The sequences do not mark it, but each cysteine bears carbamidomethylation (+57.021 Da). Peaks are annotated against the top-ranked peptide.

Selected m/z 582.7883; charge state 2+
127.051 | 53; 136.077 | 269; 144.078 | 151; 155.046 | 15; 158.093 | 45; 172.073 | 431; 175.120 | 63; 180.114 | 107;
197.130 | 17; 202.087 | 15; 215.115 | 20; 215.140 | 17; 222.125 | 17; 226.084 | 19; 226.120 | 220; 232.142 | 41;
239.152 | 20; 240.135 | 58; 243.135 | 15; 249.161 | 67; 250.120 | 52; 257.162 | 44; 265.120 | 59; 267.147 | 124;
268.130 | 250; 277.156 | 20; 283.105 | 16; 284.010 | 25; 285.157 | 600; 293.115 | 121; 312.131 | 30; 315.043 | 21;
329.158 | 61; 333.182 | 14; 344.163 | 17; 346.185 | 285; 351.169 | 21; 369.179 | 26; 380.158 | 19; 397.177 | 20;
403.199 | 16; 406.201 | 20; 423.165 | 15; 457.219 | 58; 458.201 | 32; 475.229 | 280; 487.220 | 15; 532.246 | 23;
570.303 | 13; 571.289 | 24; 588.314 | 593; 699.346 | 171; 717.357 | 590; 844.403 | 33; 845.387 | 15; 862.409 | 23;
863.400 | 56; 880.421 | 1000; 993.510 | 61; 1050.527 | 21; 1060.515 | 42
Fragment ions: 175.12 -> y1 | 232.14 -> y2 | 346.19 -> y3 | 475.23 -> y4 | 588.31 -> y5 | 717.36 -> y6 | 880.42 -> y7 | 993.51 -> y8 | 1050.53 -> y9 | 172.07 -> b2 | 285.16 -> b3 | 158.09 -> y1-NH3 | 215.12 -> y2-NH3 | 329.16 -> y3-NH3 | 457.22 -> y4-H2O | 458.20 -> y4-NH3 | 570.30 -> y5-H2O | 571.29 -> y5-NH3 | 699.35 -> y6-H2O | 862.41 -> y7-H2O | 863.40 -> y7-NH3 | 155.05 -> b2-NH3 | 267.15 -> b3-H2O | 268.13 -> b3-NH3 | 144.08 -> a2 | 257.16 -> a3 | 215.14 -> int(EI-CO) | 243.14 -> int(EI) | 249.16 -> int(LY-CO) | 265.12 -> int(YE-CO) | 277.16 -> int(LY) | 293.12 -> int(YE) | 406.20 -> int(LYE) | 136.08 -> imm Y
Likeliest peptide: NGLYEIENGR
Estimated confidence: 99%
Mass error: +4.2 ppm
Intensity explained: 86%
Bond coverage: 9 of 9
Organism: Homo sapiens

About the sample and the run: This one is from Homo sapiens. Cleavage enzyme: trypsin. Which fragmentation method? HCD.